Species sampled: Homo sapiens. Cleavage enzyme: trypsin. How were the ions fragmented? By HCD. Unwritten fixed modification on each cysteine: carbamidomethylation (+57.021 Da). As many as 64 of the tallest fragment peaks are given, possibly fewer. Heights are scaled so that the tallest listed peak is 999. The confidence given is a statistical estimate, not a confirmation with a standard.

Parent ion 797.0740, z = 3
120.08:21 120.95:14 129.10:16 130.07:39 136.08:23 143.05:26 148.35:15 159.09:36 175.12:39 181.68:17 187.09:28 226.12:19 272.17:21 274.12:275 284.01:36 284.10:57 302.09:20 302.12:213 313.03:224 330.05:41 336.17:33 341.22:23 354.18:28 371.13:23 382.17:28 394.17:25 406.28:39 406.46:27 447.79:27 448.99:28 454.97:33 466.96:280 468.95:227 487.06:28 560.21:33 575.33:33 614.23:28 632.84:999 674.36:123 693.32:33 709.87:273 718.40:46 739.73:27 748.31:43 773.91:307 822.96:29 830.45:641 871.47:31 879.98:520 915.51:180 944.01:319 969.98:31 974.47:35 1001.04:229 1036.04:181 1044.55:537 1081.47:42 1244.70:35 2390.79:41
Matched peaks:
- 175.12: y1
- 272.17: y2
- 674.36: y13++
- 709.87: y14++
- 773.91: y15++
- 830.45: y16++
- 879.98: y17++
- 915.51: y18++
- 944.01: y19++
- 1001.04: y20++
- 1044.55: y21++
- 302.12: b2
- 560.21: b5
- 871.47: y17-NH3++
- 1036.04: y21-NH3++
- 284.10: b2-H2O
- 371.13: b3-H2O
- 614.23: b6-NH3
- 274.12: a2
- 159.09: immonium W
Suggested sequence: DWSNGAVLQASSQLSRGSATTPR
Chance of being right: 0.99
Molecular formula: C99H161N33O36; Precursor mass error: +9.2 ppm; Backbone bonds with an ion: 11 of 22; From protein: Transcriptional repressor p66-alpha (GATAD2A, Q86YP4); Protein positions: 517-539; Species: Homo sapiens; Measured neutral mass: 2388.200 Da; Order not fixed by the main ion series: D1-W2, S11-T21